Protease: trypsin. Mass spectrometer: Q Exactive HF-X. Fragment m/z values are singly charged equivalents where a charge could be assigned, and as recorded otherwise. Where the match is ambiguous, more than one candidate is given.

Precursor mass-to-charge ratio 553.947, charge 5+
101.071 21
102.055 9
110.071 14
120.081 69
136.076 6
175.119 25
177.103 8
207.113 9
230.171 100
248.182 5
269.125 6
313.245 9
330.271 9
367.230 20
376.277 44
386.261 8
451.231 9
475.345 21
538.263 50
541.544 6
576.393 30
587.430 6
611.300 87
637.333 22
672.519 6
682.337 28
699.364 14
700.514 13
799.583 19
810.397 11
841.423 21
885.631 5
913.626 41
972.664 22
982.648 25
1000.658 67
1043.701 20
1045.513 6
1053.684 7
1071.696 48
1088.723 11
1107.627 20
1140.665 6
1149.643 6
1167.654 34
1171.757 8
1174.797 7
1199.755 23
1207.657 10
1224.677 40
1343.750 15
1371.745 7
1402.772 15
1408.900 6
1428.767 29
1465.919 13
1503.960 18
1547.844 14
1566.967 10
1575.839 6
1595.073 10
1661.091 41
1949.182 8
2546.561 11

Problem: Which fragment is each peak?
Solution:
  376.277 y1 +K(+229.16)
  475.345 y2 +V
  576.393 y3 +T
  1174.797 y6 +K(+229.16)QL
  1408.900 y8 +SF
  1465.919 y9 +G
  1566.967 y10 +T
  587.430 b1 +(+229.16)-K(+229.16)
  700.514 b2 +I
  799.583 b3 +V
  913.626 b4 +N
  1000.658 b5 +S
  1071.696 b6 +A
  1199.755 b7 +Q
  1949.182 b12
  982.648 b5-H2O
  1053.684 b6-H2O
  672.519 a2
  885.631 a4
  972.664 a5
  1043.701 a6
  1171.757 a7
  101.071 imm(Q)
  120.081 imm(F)
  230.171 whole tag

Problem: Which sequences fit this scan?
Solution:
  (+229.16)-K(+229.16)IVNSAQTGSFK(+229.16)QLTVK(+229.16) [99%]

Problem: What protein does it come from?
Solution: ATP synthase F(0) complex subunit g, mitochondrial (ATP5MG, O75964), residues 55 to 71.

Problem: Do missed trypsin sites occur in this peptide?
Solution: 2 skipped, after K1 and K12.

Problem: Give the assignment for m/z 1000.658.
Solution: Ion: b5. m/z: 1000.658. Corresponds to the first 5 residues (KIVNS), charge 1+.